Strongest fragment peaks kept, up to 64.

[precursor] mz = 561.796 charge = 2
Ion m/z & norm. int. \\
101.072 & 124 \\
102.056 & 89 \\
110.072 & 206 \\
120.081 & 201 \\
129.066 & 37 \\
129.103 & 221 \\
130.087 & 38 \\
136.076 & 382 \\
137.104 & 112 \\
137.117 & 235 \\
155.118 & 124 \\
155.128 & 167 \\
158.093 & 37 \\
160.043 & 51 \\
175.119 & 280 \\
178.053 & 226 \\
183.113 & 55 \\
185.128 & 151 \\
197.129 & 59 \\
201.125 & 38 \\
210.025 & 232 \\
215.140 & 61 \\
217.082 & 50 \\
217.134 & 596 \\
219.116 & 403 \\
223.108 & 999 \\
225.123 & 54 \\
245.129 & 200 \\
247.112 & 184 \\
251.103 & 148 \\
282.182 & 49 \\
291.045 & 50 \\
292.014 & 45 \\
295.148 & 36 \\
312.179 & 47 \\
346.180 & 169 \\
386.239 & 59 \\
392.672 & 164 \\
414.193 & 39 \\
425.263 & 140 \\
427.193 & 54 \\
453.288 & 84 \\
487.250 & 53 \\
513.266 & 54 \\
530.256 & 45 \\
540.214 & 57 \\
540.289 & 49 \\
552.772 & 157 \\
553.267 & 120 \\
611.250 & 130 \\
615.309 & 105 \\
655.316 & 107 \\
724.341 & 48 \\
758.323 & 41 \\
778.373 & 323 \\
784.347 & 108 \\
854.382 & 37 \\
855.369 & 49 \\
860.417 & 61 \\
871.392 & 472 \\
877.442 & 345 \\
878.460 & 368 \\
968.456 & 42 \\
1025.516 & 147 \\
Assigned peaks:
mz,ion
155.128,y1
453.288,y4
878.460,y8
1025.516,y9
513.266,y9^2
245.129,b2
784.347,b7
392.672,b7^2
855.369,b8
968.456,b9
137.117,y1-H2O
217.134,a2
110.072,H immonium
120.081,F immonium
Candidate peptides:
1. PFSNSHNALK[+8.0142] | 0.98
PTMs: a heavy SILAC label on K10; Explained intensity: 27%; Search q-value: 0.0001; Source protein: Creatine kinase B-type (CKB, P12277); Protein positions: 2-11; Neutral mass: 1121.577 Da; Order not fixed by the main ion series: S3-H6

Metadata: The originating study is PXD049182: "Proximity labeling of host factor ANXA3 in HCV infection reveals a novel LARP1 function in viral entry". Proteolysis: trypsin. The spectra come from Q Exactive, and fragmentation was by HCD.